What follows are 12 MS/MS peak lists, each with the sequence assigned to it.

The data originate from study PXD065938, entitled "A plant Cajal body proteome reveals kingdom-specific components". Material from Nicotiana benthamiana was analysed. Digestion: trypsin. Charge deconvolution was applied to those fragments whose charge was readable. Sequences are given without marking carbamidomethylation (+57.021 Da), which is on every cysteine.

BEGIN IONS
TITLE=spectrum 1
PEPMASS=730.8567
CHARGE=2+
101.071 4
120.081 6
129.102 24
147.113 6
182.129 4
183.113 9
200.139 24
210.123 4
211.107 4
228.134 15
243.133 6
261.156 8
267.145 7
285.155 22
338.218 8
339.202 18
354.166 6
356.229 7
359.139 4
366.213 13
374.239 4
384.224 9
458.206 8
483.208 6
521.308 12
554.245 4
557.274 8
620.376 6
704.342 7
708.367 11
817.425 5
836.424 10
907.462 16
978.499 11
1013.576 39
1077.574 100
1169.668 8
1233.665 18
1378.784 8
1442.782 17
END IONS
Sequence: (pyro)-QELEAAQYELQR
ID confidence: 90%
Modifications: cyclisation to pyroglutamate on the N-terminus | Molecular formula: C63H97N17O23 | Explained intensity: 14%
Explained peaks: 101.071 (immonium Q), 354.166 (b3), 483.208 (b4), 554.245 (b5), 708.367 (y5), 836.424 (y6), 907.462 (y7), 978.499 (y8)

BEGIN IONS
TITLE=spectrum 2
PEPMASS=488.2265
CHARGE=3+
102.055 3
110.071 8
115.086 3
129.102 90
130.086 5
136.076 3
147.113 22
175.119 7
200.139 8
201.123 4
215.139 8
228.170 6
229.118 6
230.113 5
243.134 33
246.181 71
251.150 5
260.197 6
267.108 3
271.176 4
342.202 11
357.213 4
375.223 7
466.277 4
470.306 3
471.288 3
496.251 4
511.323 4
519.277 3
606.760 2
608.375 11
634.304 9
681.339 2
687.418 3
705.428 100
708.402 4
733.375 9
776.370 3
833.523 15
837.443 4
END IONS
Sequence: LHPM(ox)DVEEPHDK
ID confidence: 90%
Modifications: oxidation on M4 | Molecular formula: C62H95N17O22S | Explained intensity: 27%
Explained peaks: 102.055 (immonium E), 110.071 (immonium H), 129.102 (y1-H2O), 130.086 (y1-NH3), 147.113 (y1), 251.150 (b2), 496.251 (y4), 606.760 (y10++)

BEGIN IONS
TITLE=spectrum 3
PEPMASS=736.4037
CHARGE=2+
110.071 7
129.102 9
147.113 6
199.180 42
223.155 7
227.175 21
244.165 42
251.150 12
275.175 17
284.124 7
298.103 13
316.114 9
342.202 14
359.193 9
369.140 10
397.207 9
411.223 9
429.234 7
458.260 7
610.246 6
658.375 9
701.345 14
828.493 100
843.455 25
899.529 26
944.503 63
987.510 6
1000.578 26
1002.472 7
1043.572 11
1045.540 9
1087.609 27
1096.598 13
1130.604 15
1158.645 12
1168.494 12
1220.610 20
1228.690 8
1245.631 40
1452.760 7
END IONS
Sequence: ILDSVTGQTVVDPK
ID confidence: 99%
Modifications: none | Molecular formula: C64H110N16O23 | Explained intensity: 46%
Explained peaks: 129.102 (y1-H2O), 147.113 (y1), 199.180 (a2), 227.175 (b2), 244.165 (y2), 342.202 (b3), 359.193 (y3), 411.223 (b4-H2O), 429.234 (b4), 458.260 (y4), 658.375 (y6), 843.455 (y8), 944.503 (y9), 1043.572 (y10), 1130.604 (y11), 1245.631 (y12)

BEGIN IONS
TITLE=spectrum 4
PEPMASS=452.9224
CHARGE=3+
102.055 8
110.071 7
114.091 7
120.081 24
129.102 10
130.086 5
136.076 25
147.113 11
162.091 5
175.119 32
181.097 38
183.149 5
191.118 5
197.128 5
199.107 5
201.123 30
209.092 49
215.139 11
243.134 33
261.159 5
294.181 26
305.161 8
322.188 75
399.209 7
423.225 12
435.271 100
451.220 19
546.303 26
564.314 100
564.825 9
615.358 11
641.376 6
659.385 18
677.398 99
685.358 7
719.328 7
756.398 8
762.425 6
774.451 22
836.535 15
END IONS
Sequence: DIYEHAVVLAVK
ID confidence: 90%
Modifications: none | Molecular formula: C63H101N15O18 | Explained intensity: 13%
Explained peaks: 102.055 (immonium E), 110.071 (immonium H), 129.102 (y1-H2O), 130.086 (y1-NH3), 136.076 (immonium Y), 147.113 (y1), 201.123 (a2), 564.825 (y10++), 836.535 (y8)

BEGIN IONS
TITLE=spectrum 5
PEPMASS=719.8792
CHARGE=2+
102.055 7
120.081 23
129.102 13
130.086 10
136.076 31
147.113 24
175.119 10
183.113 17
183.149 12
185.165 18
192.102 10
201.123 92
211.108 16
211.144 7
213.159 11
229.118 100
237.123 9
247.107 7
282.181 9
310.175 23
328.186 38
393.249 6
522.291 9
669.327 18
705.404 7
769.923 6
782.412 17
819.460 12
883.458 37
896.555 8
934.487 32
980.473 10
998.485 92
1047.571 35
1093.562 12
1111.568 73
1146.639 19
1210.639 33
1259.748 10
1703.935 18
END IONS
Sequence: EVVLDTLM(ox)EFVK
ID confidence: 99%
Modifications: oxidation on M8 | Molecular formula: C65H107N13O21S | Explained intensity: 83%
Explained peaks: 102.055 (a1), 120.081 (immonium F), 129.102 (y1-H2O), 130.086 (y1-NH3), 147.113 (y1), 185.165 (internal VL-CO), 201.123 (a2), 211.108 (b2-H2O), 213.159 (internal VL), 229.118 (b2), 310.175 (b3-H2O), 328.186 (b3), 393.249 (y3), 522.291 (y4), 669.327 (y5), 782.412 (y6), 819.460 (y7-CH4SO), 883.458 (y7), 934.487 (y8-CH4SO), 980.473 (y8-H2O), 998.485 (y8), 1047.571 (y9-CH4SO), 1093.562 (y9-H2O), 1111.568 (y9), 1146.639 (y10-CH4SO), 1210.639 (y10)

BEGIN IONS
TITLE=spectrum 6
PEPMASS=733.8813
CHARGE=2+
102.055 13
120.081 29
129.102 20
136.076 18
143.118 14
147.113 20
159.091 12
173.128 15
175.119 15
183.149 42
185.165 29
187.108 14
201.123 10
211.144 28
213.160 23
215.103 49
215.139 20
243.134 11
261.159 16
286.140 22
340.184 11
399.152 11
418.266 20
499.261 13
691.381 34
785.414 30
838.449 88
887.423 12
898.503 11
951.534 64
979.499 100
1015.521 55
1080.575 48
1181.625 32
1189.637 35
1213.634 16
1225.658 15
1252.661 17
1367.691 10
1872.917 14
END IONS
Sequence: VDATEIFCIGTIK
ID confidence: 99%
Modifications: only the fixed ones | Molecular formula: C65H107N15O21S | Explained intensity: 50% | Protein match: DNA-directed RNA polymerase subunit (LOC104232520, A0A1U7WZN0)
Explained peaks: 102.055 (immonium E), 120.081 (immonium F), 129.102 (y1-H2O), 147.113 (y1), 187.108 (a2), 215.103 (b2), 215.139 (internal TI), 243.134 (internal EI), 261.159 (internal IF), 286.140 (b3), 418.266 (y4), 691.381 (y6), 838.449 (y7), 951.534 (y8), 1080.575 (y9), 1181.625 (y10), 1252.661 (y11), 1367.691 (y12)

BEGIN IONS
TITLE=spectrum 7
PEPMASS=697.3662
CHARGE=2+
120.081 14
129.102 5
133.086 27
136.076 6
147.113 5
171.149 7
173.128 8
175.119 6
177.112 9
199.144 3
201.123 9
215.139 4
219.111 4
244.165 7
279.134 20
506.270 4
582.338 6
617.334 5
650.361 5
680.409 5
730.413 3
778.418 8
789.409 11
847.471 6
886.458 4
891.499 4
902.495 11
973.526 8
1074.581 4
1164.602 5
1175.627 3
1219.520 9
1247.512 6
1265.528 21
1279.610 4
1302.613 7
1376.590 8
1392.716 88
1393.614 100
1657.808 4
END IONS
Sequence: FATTALDITDVAR
ID confidence: 90%
Modifications: none | Molecular formula: C61H100N16O21 | Explained intensity: 13%
Explained peaks: 120.081 (immonium F), 175.119 (y1), 219.111 (b2), 789.409 (y7), 902.495 (y8), 973.526 (y9), 1074.581 (y10), 1175.627 (y11)

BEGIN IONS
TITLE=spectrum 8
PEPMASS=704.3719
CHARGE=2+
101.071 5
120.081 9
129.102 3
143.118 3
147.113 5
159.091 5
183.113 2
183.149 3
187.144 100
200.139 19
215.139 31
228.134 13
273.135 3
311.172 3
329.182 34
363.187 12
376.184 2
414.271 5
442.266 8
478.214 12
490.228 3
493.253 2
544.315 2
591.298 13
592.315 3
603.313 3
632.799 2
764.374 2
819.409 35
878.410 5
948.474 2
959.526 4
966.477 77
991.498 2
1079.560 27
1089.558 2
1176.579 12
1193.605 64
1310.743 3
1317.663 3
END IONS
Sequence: TLNLFDILDSEK
ID confidence: 99%
Modifications: none | Molecular formula: C63H102N14O22 | Explained intensity: 90%
Explained peaks: 120.081 (immonium F), 129.102 (y1-H2O), 147.113 (y1), 187.144 (a2), 200.139 (internal LN-CO), 215.139 (b2), 228.134 (internal LN), 311.172 (b3-H2O), 329.182 (b3), 363.187 (y3), 376.184 (internal LFD), 414.271 (a4), 442.266 (b4), 478.214 (y4), 490.228 (internal NLFD), 591.298 (y5), 819.409 (y7), 948.474 (y8-H2O), 966.477 (y8), 1079.560 (y9), 1176.579 (y10-NH3), 1193.605 (y10)

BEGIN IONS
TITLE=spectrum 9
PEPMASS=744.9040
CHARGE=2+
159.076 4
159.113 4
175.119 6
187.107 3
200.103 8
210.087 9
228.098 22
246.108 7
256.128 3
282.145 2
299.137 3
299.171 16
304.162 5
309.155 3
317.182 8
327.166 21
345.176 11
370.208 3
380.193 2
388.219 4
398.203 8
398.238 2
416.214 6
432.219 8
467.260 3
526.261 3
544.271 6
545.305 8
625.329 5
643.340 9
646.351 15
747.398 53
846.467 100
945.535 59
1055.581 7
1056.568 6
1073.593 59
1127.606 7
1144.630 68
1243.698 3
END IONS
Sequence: ASSVAQVVTTLQER
ID confidence: 99%
Modifications: none | Molecular formula: C62H109N19O23 | Explained intensity: 95%
Explained peaks: 159.076 (b2), 159.113 (internal SV-CO), 175.119 (y1), 187.107 (internal SV), 200.103 (internal AQ), 228.098 (b3-H2O), 246.108 (b3), 299.171 (internal VAQ), 304.162 (y2), 317.182 (a4), 327.166 (b4-H2O), 345.176 (b4), 388.219 (a5), 398.203 (b5-H2O), 398.238 (internal VAQV), 416.214 (b5), 432.219 (y3), 526.261 (b6-H2O), 544.271 (b6), 545.305 (y4), 625.329 (b7-H2O), 643.340 (b7), 646.351 (y5), 747.398 (y6), 846.467 (y7), 945.535 (y8), 1055.581 (y9-H2O), 1056.568 (y9-NH3), 1073.593 (y9), 1127.606 (y10-NH3), 1144.630 (y10), 1243.698 (y11)

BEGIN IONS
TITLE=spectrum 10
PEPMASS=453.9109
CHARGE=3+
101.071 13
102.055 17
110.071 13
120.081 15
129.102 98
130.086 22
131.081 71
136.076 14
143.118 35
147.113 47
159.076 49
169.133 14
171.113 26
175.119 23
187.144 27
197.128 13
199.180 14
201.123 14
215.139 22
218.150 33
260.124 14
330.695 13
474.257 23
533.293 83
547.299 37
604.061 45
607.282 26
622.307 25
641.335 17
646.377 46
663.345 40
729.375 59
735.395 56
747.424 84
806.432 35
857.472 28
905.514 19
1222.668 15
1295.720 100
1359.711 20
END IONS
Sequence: M(ox)ELLKPEEVQK
ID confidence: 90%
Modifications: oxidation on M1 | Molecular formula: C59H102N14O20S | Explained intensity: 22%
Explained peaks: 101.071 (immonium Q), 102.055 (immonium E), 129.102 (y1-H2O), 130.086 (y1-NH3), 147.113 (y1), 729.375 (y6), 857.472 (y7), 1359.711 (precursor)

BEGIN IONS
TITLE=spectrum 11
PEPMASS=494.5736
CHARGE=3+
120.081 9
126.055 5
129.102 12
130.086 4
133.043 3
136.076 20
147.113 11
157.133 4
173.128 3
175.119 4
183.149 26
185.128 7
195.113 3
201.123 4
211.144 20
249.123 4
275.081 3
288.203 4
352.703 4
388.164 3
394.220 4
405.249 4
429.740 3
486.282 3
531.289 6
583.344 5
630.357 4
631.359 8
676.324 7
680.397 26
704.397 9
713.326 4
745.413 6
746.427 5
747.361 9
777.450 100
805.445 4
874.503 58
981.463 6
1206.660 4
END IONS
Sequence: CNLLAYAGDDKNK
ID confidence: 99%
Modifications: only the fixed ones | Molecular formula: C62H100N18O22S | Explained intensity: 19%
Explained peaks: 129.102 (y1-H2O), 130.086 (y1-NH3), 133.043 (a1), 136.076 (immonium Y), 147.113 (y1), 275.081 (b2), 388.164 (b3), 676.324 (y6), 747.361 (y7), 981.463 (y9)

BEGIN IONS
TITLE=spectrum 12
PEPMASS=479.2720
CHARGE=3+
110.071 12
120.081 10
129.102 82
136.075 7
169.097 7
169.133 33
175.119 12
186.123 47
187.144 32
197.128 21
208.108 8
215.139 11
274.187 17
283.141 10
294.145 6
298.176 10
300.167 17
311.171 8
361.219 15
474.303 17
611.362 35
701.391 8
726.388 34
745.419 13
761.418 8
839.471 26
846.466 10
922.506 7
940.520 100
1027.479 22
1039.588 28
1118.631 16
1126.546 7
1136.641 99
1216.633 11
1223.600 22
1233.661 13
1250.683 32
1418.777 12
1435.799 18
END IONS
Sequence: GKNPVTLDHLSVR
ID confidence: 99%
Modifications: none | Molecular formula: C62H106N20O19 | Explained intensity: 75%
Explained peaks: 110.071 (immonium H), 169.097 (b2-NH3), 169.133 (internal PV-CO), 175.119 (y1), 186.123 (b2), 187.144 (internal TL-CO), 197.128 (internal PV), 215.139 (internal TL), 274.187 (y2), 283.141 (b3-NH3), 298.176 (internal PVT), 300.167 (b3), 311.171 (internal NPV), 361.219 (y3), 474.303 (y4), 611.362 (y5), 726.388 (y6), 839.471 (y7), 922.506 (y8-H2O), 940.520 (y8), 1039.588 (y9), 1118.631 (y10-H2O), 1136.641 (y10), 1233.661 (y11-NH3), 1250.683 (y11), 1435.799 (precursor)